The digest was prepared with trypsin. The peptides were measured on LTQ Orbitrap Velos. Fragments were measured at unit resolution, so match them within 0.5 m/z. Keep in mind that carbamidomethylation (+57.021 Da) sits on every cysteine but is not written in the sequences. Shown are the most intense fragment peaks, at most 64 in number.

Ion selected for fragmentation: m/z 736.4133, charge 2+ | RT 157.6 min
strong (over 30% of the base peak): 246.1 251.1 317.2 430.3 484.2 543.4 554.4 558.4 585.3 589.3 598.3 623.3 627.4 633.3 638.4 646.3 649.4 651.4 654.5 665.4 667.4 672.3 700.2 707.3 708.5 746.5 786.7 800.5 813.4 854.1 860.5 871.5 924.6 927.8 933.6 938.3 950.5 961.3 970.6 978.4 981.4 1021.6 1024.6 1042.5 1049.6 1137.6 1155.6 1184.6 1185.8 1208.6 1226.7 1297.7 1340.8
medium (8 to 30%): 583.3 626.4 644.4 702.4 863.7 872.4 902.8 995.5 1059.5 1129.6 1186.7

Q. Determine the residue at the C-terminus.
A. R = arginine.

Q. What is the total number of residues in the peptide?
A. It has 14 residues.

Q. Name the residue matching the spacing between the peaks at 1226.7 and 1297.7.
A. Observed 71.0, residue mass 71.0, matched to alanine (A).

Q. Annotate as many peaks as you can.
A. y(2) 246.1, y(3) 317.2, y(4) 430.3, y(5) 543.4, b(6)-18 583.3, a(7) 644.4, b(7) 672.3, y(7) 800.5, y(8) 871.5, y(8) 13C 872.4, y(9) 970.6, b(10)-18 1024.6, b(10) 1042.5, b(11)-18 1137.6, b(11) 1155.6, b(12) 1226.7, b(13) 1297.7

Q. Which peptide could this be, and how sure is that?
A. TVATEVAEQLIAAR (0.99)

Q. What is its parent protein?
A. Uncharacterized protein (CGC21_11155, A0A504X0M0), residues 1948 to 1961 (other genes whose proteins hold it: 3).

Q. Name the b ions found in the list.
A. b7, b10, b11, b12 and b13.

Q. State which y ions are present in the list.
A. y2, y3, y4, y5, y7, y8 and y9.

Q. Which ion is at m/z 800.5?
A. That peak, m/z 800.5, is y(7): the last 7 residues (EQLIAAR), charge 1+.